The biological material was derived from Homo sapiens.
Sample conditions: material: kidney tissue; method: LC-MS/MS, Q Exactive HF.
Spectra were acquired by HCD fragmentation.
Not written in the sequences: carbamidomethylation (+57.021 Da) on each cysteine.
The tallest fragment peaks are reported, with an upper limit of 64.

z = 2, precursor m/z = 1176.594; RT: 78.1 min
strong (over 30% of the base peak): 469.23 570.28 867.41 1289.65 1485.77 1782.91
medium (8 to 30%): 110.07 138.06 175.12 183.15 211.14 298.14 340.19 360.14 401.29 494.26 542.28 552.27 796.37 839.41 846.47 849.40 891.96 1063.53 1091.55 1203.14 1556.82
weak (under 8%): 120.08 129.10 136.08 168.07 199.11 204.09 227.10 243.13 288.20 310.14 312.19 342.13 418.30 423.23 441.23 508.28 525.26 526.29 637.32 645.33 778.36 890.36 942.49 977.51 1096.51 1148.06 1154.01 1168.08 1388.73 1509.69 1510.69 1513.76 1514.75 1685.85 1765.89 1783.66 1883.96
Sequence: PLEETPEAPVPTNMSTAADLLR [99%]
Chemical formula: C101H166N26O36S
Calculated mass: 2351.1679 Da
Explained intensity: 86%
Backbone bonds with an ion: 15 of 21
Protein's organism: Homo sapiens
Measured neutral mass: 2351.173 Da
Stretches of unproven order: P1-L2, P11-T12, S15-D19
Fragment matches:
- 175.12: y1
- 183.15: a2
- 199.11: int TP
- 211.14: b2
- 227.10: int PE
- 243.13: int LE
- 288.20: y2
- 298.14: int PEA
- 312.19: a3
- 340.19: b3
- 342.13: int EET-H2O
- 360.14: int EET
- 401.29: y3
- 441.23: a4
- 469.23: b4
- 494.26: int PEAPV
- 542.28: a5
- 552.27: b5-H2O
- 570.28: b5
- 645.33: y12^2+
- 778.36: b7-H2O
- 796.37: b7
- 839.41: a8
- 846.47: y8
- 849.40: b8-H2O
- 867.41: b8
- 891.96: y17^2+
- 942.49: y18^2+
- 977.51: y9
- 1063.53: b10
- 1091.55: y10
- 1168.08: p-NH3^2+
- 1289.65: y12
- 1388.73: y13
- 1485.77: y14
- 1556.82: y15
- 1685.85: y16
- 1765.89: y17-NH3
- 1782.91: y17
- 1883.96: y18